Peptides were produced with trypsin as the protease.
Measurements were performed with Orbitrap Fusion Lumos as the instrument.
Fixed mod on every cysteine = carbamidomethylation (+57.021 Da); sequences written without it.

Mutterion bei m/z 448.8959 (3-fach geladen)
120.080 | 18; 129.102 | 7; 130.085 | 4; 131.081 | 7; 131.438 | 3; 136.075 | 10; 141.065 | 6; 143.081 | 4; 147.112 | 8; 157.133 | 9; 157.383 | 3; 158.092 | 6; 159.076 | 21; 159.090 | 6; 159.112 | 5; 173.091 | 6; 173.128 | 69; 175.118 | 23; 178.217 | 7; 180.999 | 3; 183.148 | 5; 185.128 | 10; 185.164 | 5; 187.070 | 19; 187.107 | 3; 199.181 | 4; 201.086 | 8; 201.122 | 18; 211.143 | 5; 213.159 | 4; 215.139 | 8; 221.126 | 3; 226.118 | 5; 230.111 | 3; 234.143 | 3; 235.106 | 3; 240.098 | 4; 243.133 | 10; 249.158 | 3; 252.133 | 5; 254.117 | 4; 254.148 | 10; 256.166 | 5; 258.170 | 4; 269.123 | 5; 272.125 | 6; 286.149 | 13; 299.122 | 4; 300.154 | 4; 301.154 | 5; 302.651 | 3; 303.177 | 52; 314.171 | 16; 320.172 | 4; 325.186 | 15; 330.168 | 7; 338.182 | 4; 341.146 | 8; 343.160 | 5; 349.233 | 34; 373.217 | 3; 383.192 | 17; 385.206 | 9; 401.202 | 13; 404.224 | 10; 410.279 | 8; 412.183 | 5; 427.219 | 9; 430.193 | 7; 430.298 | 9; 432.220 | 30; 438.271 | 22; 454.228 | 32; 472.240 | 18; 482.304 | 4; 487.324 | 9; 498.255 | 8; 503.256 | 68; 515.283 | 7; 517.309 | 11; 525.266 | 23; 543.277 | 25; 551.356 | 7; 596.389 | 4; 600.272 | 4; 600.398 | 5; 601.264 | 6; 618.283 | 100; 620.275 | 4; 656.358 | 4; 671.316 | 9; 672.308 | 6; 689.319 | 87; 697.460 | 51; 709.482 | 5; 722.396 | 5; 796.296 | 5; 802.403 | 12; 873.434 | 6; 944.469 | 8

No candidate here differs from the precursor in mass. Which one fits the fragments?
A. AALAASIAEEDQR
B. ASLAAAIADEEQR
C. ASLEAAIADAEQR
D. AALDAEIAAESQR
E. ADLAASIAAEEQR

Choose C, ASLEAAIADAEQR.

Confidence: high
Matched peaks:
131.08,a2
141.07,b2-18
143.08,internal AA
157.13,internal AI-28
158.09,y1-17
159.08,b2
173.09,internal EA-28
173.13,internal SL-28
175.12,y1
185.13,internal AI
187.07,internal AD
201.09,internal EA
201.12,internal SL
215.14,internal LE-28
243.13,internal LE
252.13,y4^2
254.15,b3-18
256.17,internal AAI
272.13,internal EAA
286.15,y2-17
300.15,internal IAD
303.18,y2
314.17,internal LEA
330.17,internal SLE
383.19,b4-18
385.21,internal LEAA
401.20,b4
432.22,y3
454.23,b5-18
472.24,b5
503.26,y4
515.28,a6
525.27,b6-18
543.28,b6
600.27,y5-18
618.28,y5
656.36,b7
689.32,y6
802.40,y7
873.43,y8
944.47,y9